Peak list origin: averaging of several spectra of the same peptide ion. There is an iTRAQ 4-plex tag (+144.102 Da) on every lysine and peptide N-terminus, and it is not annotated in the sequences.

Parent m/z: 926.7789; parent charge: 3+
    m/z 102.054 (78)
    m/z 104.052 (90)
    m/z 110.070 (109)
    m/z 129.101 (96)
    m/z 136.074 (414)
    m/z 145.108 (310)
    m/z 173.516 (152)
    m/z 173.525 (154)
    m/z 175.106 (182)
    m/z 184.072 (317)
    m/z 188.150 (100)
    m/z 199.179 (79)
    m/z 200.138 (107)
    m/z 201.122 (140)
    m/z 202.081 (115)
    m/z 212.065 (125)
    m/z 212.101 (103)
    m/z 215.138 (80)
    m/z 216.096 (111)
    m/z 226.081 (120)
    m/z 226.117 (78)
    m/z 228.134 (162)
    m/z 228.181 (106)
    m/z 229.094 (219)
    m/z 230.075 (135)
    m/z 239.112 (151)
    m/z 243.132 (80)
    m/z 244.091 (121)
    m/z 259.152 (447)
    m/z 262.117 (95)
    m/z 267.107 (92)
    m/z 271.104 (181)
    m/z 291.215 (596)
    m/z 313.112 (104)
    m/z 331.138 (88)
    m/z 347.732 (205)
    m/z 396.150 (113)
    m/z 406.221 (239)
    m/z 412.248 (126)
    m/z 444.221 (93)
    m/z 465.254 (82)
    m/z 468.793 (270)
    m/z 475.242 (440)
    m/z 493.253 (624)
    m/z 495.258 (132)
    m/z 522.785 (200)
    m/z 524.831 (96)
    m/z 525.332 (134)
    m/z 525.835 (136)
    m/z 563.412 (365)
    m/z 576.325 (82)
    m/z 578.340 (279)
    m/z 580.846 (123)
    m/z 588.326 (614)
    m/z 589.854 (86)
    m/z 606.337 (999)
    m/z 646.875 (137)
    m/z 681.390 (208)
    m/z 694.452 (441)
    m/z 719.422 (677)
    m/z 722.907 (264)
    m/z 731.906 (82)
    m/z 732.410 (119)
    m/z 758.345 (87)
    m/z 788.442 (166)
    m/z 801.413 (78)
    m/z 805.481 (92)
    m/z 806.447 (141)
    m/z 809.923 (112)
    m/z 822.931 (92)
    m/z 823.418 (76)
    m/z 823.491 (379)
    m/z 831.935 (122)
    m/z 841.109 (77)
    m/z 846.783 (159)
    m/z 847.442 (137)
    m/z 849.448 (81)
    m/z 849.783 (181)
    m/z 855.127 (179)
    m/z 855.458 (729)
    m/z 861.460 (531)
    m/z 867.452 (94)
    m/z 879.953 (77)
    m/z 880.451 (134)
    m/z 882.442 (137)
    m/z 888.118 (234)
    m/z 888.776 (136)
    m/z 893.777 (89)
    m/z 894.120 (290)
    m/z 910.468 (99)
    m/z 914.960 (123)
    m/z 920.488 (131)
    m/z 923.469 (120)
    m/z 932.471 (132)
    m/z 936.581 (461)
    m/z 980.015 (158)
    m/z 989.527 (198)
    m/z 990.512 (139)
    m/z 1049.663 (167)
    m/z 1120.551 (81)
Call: NFSLISNS[Phospho]MTS[Phospho]NELLEMKK, probability 85%; alternatively NFSLISNS[Phospho]MT[Phospho]SNELLEMKK, probability 10%
Formula: C105[13C]9H194N27[15N]3O41P2S2
Calculated mass: 2777.3147 Da
Explained intensity: 56%
Species: Plasmodium falciparum
Residues the ladder does not order: S8-S11
Peak annotations, taking the likeliest candidate: 102.054 (E immonium), 104.052 (M immonium), 145.108 (intact tag), 184.072 (int. SN-H2O), 201.122 (int. SL), 202.081 (int. SN), 215.138 (int. EL-CO), 216.096 (int. NE-CO), 226.081 (int. NE-H2O), 243.132 (int. EL), 244.091 (int. NE), 259.152 (b1), 291.215 (y1), 347.732 (y3++), 406.221 (b2), 412.248 (y4++), 465.254 (a3), 468.793 (y5++), 475.242 (b3-H2O), 493.253 (b3), 525.332 (y6++), 525.835 (y6++ M+1), 563.412 (y2), 578.340 (a4), 580.846 (y7-H2O++), 588.326 (b4-H2O), 589.854 (y7++), 606.337 (b4), 646.875 (y8++), 681.390 (y9-H3PO4++), 694.452 (y3), 719.422 (b5), 731.906 (y10-H3PO4++), 732.410 (y10-H3PO4++ M+1), 788.442 (b6-H2O), 805.481 (y4-H2O), 806.447 (b6), 823.491 (y4), 894.120 (precursor-H3PO4+++), 920.488 (b7), 936.581 (y5), 1049.663 (y6), 1120.551 (b9-H3PO4)

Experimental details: Organism(s): Plasmodium falciparum. Fragmentation mode: HCD.